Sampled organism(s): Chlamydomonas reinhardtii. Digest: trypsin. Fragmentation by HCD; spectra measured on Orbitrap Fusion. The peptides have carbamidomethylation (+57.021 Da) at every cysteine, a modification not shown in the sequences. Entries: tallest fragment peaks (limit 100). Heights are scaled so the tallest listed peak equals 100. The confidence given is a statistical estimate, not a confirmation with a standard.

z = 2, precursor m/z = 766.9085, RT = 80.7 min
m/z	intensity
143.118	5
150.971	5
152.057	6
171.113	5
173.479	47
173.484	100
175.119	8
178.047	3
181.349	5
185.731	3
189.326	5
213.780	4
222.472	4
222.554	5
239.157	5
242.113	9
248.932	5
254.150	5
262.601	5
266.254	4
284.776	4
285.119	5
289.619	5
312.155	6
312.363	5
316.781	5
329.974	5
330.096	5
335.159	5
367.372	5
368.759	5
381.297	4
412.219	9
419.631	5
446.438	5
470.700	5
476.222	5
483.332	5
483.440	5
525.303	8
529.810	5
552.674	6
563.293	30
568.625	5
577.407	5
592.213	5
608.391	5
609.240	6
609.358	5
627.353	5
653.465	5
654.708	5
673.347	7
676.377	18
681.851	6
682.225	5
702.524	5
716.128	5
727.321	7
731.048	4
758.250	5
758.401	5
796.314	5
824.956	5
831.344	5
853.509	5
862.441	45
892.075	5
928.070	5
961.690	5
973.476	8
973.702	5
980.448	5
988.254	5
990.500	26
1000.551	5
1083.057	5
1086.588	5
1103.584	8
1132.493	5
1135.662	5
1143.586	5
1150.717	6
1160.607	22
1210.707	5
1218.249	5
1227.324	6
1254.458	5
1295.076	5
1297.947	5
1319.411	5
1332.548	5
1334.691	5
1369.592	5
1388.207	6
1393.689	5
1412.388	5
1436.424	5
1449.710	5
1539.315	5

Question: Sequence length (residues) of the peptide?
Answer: A total of 15 residues.

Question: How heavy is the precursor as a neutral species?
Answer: Neutral mass = 2 × (m/z − 1.00728) = 1531.802 Da.

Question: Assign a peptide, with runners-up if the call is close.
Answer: GLTTGLQGELPAGYR
Confidence in the match: 99%

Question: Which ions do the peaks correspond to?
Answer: a2 at 143.118, b2 at 171.113, y1 at 175.119, b3-H2O at 254.150, b5-H2O at 412.219, b6-H2O at 525.303, y5 at 563.293, y6 at 676.377, y13++ at 681.851, y8 at 862.441, y9-NH3 at 973.476, y9 at 990.500, y10 at 1103.584, y11-NH3 at 1143.586, y11 at 1160.607

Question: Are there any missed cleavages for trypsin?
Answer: No missed sites.